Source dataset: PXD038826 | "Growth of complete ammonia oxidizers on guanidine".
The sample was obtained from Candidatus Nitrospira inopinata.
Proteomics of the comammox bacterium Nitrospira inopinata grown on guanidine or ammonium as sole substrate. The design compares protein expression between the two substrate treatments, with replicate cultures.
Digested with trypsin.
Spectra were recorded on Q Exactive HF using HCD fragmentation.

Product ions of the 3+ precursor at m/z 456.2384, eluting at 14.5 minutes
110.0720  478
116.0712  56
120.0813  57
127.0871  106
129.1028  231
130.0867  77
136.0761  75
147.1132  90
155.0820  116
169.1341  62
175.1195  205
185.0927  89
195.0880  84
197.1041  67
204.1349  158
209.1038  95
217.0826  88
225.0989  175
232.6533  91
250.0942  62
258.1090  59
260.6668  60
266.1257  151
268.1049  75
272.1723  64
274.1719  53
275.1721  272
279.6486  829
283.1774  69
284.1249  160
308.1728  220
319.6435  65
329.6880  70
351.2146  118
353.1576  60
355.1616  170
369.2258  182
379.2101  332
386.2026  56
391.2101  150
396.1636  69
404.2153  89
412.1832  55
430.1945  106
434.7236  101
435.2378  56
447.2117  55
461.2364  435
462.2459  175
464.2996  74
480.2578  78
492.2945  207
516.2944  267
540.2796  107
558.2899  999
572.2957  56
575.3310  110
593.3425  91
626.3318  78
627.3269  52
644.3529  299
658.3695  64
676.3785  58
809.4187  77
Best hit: LGHALTTDPGEAGK
Est. probability: 0.99
Modifications: none
Molecular formula: C58H95N17O21
Theoretical neutral mass: 1365.6888 Da
Mass error: +3.3 ppm
Bond coverage: 10 of 13
Protein match: Dienelactone hydrolase-like enzyme (NITINOP_1987, A0A0S4KT57)
Organism: Candidatus Nitrospira
Annotation: [(147.1132, "y1 +K"), (204.1349, "y2 +G"), (275.1721, "y3 +A"), (404.2153, "y4 +E"), (461.2364, "y5 +G"), (558.2899, "y6 +P"), (279.6486, "y6++"), (308.1728, "b3 +LGH"), (379.2101, "b4 +A"), (492.2945, "b5 +L"), (593.3425, "b6 +T"), (809.4187, "b8 +TD"), (129.1028, "y1-H2O"), (130.0867, "y1-NH3"), (386.2026, "y4-H2O"), (540.2796, "y6-H2O"), (575.3310, "b6-H2O"), (676.3785, "b7-H2O"), (351.2146, "a4"), (464.2996, "a5"), (127.0871, "int PG-CO"), (155.0820, "int PG"), (195.0880, "int GH"), (209.1038, "int HA"), (217.0826, "int TD"), (258.1090, "int GEA"), (266.1257, "int GHA"), (284.1249, "int PGE"), (355.1616, "int PGEA"), (412.1832, "int PGEAG"), (110.0720, "immonium H")]